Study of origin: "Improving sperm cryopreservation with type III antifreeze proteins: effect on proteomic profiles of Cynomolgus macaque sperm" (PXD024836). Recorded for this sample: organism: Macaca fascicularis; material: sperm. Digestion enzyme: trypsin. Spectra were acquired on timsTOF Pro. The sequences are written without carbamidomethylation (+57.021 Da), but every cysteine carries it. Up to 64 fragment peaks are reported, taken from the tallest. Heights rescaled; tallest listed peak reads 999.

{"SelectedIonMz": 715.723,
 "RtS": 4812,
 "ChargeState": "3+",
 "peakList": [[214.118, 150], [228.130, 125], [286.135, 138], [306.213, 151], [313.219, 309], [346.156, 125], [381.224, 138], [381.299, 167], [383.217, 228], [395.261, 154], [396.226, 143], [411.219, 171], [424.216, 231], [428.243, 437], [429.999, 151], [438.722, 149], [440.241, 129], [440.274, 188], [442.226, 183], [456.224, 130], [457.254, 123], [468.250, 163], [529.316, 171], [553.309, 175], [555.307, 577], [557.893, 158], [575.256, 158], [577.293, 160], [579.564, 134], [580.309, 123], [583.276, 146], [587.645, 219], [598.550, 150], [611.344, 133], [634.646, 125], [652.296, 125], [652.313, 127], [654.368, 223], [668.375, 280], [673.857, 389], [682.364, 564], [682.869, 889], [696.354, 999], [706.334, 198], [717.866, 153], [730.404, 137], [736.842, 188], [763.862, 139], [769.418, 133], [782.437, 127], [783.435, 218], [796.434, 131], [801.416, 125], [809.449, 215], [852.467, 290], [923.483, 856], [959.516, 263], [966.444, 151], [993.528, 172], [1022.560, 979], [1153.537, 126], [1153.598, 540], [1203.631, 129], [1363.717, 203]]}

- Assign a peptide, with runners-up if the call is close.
  NIVDLGGLPIMVNILDSPHK
Confidence in the match: 99%

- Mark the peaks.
  y6 (696.354), y9 (1022.560), y12++ isotope (682.869), y8 (923.483), b5 (555.307), y12++ (682.364), y10 (1153.598), y12-NH3++ (673.857), y16++ (852.467), PIMVNI internal (668.375), y18++ (959.516), b4-H2O (424.216), y7 (809.449), y12 (1363.717), b4 (442.226), y4 (468.250), y10++ (577.293), VN internal (214.118), y5 (583.276), y7-H2O++ (396.226), DLG internal (286.135), y3 (381.224), y13-NH3++ (730.404), b7-NH3 (652.313), b8 (782.437), b2 (228.130)

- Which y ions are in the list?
  y3, y4, y5, y6, y7, y8, y9, y10, y12, y16 and y18.

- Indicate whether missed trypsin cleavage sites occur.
  There are none.

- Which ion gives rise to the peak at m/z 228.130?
  The ion b2 gives the peak at m/z 228.130; it corresponds to the first 2 residues (NI), charge 1+.

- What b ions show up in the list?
  b2, b4, b5 and b8.